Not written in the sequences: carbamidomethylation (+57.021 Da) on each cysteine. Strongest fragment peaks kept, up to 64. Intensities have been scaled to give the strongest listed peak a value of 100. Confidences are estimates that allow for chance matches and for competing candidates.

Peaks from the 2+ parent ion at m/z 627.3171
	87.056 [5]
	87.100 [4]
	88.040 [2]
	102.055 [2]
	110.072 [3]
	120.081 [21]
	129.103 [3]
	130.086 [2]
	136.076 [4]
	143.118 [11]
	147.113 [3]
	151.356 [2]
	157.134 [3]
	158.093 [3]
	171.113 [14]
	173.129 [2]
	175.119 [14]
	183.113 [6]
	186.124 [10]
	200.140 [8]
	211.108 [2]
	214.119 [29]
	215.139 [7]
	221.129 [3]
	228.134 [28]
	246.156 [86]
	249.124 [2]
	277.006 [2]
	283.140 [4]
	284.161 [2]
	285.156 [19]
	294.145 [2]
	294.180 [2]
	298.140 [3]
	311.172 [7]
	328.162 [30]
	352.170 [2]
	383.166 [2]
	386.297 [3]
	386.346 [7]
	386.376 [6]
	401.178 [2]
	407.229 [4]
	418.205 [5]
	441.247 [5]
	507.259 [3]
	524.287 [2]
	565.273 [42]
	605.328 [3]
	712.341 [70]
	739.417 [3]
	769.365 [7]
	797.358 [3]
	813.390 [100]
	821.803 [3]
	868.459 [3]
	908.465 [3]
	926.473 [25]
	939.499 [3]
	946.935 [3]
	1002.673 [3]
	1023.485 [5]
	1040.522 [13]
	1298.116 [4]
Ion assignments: y1 (175.119); y2 (246.156); y4 (418.205); y5 (565.273); y5 2+ (283.140); y6 (712.341); y7 (813.390); y8 (926.473); y9 (1040.522); b2 (214.119); b3 (328.162); b4 (441.247); y1-NH3 (158.093); y4-NH3 (401.178); y8-H2O (908.465); y9-NH3 (1023.485); b5-H2O (524.287); a2 (186.124); int(LN-CO) (200.140); int(LT) (215.139); int(TF-CO) (221.129); int(LN) (228.134); int(TF) (249.124); Imm-N (87.056); Imm-D (88.040); Imm-F (120.081)
Leading candidate: [+43.0058]-GLNLTFFGDAR
Reliability: good, 85%
Modifications: carbamylation on the N-terminus
Theoretical neutral mass: 1252.6200 Da
Precursor mass error: -0.3 ppm
Bond coverage: 8 of 10
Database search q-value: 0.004
Protein: Ornithine carbamoyltransferase (argI, A0A0B7GUI7)
Measured neutral mass: 1252.620 Da

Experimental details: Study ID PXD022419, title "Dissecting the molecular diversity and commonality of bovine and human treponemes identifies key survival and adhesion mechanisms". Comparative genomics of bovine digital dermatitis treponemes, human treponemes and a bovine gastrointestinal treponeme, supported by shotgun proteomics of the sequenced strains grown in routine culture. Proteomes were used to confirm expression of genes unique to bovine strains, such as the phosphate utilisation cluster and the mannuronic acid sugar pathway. Conditions of this sample: organism: Treponema phagedenis; material: cell pellet. For digestion, trypsin was used. The instrument used was Q Exactive.